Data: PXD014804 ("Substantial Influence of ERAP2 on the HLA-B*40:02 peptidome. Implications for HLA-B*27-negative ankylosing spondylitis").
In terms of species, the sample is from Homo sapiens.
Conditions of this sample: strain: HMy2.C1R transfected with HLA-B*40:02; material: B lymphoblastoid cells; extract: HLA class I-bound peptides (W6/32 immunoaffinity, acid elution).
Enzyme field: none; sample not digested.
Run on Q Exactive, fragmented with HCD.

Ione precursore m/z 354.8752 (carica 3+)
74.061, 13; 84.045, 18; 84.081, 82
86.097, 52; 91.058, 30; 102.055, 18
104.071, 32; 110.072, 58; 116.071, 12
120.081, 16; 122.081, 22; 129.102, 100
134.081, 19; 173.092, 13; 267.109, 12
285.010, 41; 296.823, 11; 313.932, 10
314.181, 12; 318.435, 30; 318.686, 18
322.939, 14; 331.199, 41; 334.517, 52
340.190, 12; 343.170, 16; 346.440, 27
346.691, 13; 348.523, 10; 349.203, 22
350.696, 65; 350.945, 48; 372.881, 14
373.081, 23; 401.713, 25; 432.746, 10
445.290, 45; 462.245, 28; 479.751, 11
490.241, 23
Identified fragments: y4 (445.290), b3 (343.170), b4 (490.241), a4 (462.245), parent-NH3^3+ (349.203), Imm-E-H2O (84.045), Imm-K-NH3 (84.081), Imm-E (102.055), Imm-F (120.081)
Potential peptides:
1. REGFKKRAA: high, 90%
Mods: none | Elemental formula: C46H79N17O12 | Precursor error: -5.3 ppm | Bonds covered: 3 of 8